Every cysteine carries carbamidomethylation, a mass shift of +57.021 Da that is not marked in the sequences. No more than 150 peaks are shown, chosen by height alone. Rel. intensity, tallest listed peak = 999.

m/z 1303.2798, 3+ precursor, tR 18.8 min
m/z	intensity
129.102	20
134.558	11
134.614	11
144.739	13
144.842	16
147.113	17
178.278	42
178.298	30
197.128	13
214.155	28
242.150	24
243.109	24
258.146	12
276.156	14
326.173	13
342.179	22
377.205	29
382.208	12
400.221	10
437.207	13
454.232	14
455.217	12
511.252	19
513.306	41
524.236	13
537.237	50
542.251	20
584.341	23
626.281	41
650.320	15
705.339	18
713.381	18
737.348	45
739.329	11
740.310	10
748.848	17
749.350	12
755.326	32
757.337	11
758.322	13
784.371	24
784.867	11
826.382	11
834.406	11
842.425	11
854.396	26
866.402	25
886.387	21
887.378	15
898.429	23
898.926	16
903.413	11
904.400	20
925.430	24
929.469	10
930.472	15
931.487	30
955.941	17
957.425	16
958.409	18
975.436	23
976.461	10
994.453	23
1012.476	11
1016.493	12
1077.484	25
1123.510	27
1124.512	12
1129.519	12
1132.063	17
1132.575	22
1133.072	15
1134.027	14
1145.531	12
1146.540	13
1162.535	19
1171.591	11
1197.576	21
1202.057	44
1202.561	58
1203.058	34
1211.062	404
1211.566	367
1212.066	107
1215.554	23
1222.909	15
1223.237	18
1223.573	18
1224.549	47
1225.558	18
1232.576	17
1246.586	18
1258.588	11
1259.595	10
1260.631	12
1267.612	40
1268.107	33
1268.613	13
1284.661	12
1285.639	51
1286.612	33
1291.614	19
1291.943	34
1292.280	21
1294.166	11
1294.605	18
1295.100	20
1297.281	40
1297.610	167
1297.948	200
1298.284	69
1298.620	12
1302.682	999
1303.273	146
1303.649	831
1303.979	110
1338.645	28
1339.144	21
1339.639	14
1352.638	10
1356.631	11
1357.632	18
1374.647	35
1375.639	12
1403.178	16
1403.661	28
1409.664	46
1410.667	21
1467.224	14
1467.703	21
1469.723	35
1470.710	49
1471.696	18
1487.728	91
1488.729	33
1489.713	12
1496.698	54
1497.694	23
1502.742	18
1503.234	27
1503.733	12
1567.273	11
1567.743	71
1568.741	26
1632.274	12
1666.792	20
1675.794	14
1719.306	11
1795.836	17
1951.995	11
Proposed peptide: QLTESSEEAKEAAIPGLNEDEVASGKTEQESLCTEK
Certainty: very high, 99%
Theoretical neutral mass: 3906.8164 Da
From protein: Nuclear autoantigenic sperm protein (Nasp, Q99MD9)
Neutral mass: 3906.818 Da
Order not fixed by the main ion series: Q1-L2, T3-E7, N18-E19
Identified fragments: y1-18 at 129.102; y1 at 147.113; a2 at 214.155; b2 at 242.150; y2-18 at 258.146; y2 at 276.156; b3-17 at 326.173; y3 at 377.205; PGLN internal at 382.208; AKEA internal at 400.221; b4-18 at 454.232; b4-17 at 455.217; PGLNE internal at 511.252; y4 at 537.237; b5-17 at 542.251; PGLNED internal at 626.281; y5 at 650.320; y12^2 at 705.339; y6 at 737.348; y13^2 at 748.848; y13^2 M+1 at 749.350; b7-18 at 757.337; b7-17 at 758.322; y14^2 at 784.371; y14^2 M+1 at 784.867; y7 at 866.402; b8-18 at 886.387; b8-17 at 887.378; y16^2 at 898.429; y16^2 M+1 at 898.926; b8 at 904.400; y17^2 at 955.941; b9-18 at 957.425; b9-17 at 958.409; b9 at 975.436; y8-18 at 976.461; y8 at 994.453; y19^2 at 1077.484; y9 at 1123.510; y9 M+1 at 1124.512; y20^2 at 1134.027; y21^2 at 1162.535; b23-18^2 at 1197.576; y22-18^2 at 1202.057; y22-18^2 M+1 at 1202.561; y22-18^2 M+2 at 1203.058; y22^2 at 1211.062; y22^2 M+1 at 1211.566; y22^2 M+2 at 1212.066; b11-17 at 1215.554; y34^3 at 1222.909; y34^3 M+1 at 1223.237; y34^3 M+2 at 1223.573; y10 at 1224.549; y10 M+1 at 1225.558; b11 at 1232.576; y23-18^2 at 1258.588; y23^2 at 1267.612; y23^2 M+1 at 1268.107; y23^2 M+2 at 1268.613; y24-17^2 at 1294.605; y24-17^2 M+1 at 1295.100; parent-18^3 at 1297.281; parent-17^3 at 1297.610; parent-17^3 M+1 at 1297.948; parent-17^3 M+2 at 1298.284; parent-17^3 M+3 at 1298.620; y25^2 at 1338.645; y25^2 M+1 at 1339.144; y25^2 M+2 at 1339.639; y11 at 1352.638; b13-18 at 1356.631; b13-17 at 1357.632; b13 at 1374.647; b13 M+1 at 1375.639; y26^2 at 1403.178; y12 at 1409.664; y12 M+1 at 1410.667; y27^2 at 1467.224; b14-18 at 1469.723; b14-17 at 1470.710; b14 at 1487.728; b14 M+1 at 1488.729; y13 at 1496.698; y13 M+1 at 1497.694; y28^2 at 1502.742; y28^2 M+1 at 1503.234; y28^2 M+2 at 1503.733; y29^2 at 1567.273; y14 at 1567.743; y14 M+1 at 1568.741; y15 at 1666.792; y16 at 1795.836

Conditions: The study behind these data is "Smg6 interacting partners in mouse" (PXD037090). Origin (species): Mus musculus. Experimental condition: material: chromatoid body from testis; genotype: control (Smg6 floxed, Ngn3-Cre negative); extract: DDX4 immunoprecipitation (chromatoid body isolation). Cleavage enzyme: trypsin. Spectra were acquired by HCD fragmentation; the instrument was LTQ Orbitrap Elite.